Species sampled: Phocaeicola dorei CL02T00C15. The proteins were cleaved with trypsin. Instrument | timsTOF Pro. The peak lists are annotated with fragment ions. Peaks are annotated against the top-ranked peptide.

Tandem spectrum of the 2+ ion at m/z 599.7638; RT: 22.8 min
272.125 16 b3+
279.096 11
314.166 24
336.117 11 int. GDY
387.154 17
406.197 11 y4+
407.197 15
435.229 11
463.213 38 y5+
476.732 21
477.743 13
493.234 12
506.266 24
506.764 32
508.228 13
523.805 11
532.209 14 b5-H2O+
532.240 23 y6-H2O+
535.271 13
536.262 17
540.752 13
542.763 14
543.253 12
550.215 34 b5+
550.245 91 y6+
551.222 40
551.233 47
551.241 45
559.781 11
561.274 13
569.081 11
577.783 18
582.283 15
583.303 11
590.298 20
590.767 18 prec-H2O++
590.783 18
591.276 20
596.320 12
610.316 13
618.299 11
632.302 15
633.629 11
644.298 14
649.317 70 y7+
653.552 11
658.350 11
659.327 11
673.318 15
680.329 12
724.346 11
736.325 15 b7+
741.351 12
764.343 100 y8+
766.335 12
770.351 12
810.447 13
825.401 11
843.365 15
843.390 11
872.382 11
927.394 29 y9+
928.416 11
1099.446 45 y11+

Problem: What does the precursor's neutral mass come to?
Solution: Mass (neutral) 1197.513 Da, computed as (m/z − 1.00728) × 2.

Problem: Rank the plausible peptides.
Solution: VGDYDVSGSDGK [0.99]

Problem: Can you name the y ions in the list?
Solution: y4, y5, y6, y7, y8, y9 and y11.